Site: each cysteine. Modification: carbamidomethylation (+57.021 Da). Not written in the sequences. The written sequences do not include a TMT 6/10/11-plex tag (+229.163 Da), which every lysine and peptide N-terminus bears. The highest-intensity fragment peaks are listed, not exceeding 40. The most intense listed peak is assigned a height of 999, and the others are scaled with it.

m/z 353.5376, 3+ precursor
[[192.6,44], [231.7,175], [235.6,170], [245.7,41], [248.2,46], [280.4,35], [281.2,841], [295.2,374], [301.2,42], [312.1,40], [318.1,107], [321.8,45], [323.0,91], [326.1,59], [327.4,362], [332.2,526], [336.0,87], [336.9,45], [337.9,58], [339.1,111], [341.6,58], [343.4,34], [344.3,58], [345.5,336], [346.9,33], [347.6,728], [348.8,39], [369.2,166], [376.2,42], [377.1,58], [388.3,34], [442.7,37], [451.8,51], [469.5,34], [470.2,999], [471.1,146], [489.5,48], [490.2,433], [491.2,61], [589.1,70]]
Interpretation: M(ox)IVTGHR (0.99)
Intensity explained: 48%; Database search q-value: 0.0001; Protein match: Lon protease homolog, mitochondrial (Lonp1, Q8CGK3); Protein positions: 194-200; Neutral mass: 1057.591 Da; Order not fixed by the main ion series: none
Matched peaks: 312.1 [y(2)], 369.2 [y(3)], 470.2 [y(4)], 235.6 [y(4)^2], 341.6 [y(6)^2], 377.1 [b(1)], 490.2 [b(2)], 345.5 [b(4)^2], 442.7 [b(6)^2], 347.6 [precursor-18^3], 471.1 [y(4) M+1], 491.2 [b(2) M+1]

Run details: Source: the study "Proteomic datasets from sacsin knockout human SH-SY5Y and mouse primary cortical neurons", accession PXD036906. Taxonomy: Mus musculus. Cleavage enzyme: trypsin. The experiment used CID for fragmentation. Fragment m/z values are accurate only to about 0.5.